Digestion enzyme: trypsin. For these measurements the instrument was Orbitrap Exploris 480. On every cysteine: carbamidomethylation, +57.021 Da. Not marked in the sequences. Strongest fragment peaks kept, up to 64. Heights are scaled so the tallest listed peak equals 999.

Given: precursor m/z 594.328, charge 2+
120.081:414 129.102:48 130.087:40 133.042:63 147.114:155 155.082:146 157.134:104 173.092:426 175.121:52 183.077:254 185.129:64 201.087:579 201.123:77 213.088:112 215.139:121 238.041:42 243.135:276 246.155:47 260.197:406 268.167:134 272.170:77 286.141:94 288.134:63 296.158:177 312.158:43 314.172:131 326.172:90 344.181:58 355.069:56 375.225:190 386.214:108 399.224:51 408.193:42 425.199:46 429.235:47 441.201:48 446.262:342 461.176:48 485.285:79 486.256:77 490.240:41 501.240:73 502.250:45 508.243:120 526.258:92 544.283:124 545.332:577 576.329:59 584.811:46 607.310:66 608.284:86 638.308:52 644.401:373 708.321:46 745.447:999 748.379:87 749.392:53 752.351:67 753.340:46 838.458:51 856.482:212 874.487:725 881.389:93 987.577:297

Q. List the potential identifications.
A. EALETVVADLK - secure

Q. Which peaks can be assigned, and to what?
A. y1 at 147.114, y2 at 260.197, y3 at 375.225, y4 at 446.262, y5 at 545.332, y6 at 644.401, y7 at 745.447, y8 at 874.487, y9 at 987.577, b2 at 201.087, b3 at 314.172, y1-H2O at 129.102, y1-NH3 at 130.087, y4-NH3 at 429.235, y8-H2O at 856.482, y9-H2O++ at 485.285, b2-H2O at 183.077, b3-H2O at 296.158, b4-H2O at 425.199, b5-H2O at 526.258, a2 at 173.092, internal-AL-CO at 157.134, internal-AL at 185.129, internal-TV at 201.123, internal-LE-CO at 215.139, internal-LE at 243.135, internal-VAD at 286.141, internal-LET-H2O at 326.172, internal-LET at 344.181, internal-VADL at 399.224

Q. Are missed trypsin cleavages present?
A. It has none.

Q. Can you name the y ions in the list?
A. y1, y2, y3, y4, y5, y6, y7, y8 and y9.

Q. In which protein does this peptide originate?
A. DNA, SC111 (AO090701000867, Q2U7E8, Aspergillus oryzae), residues 211 to 221.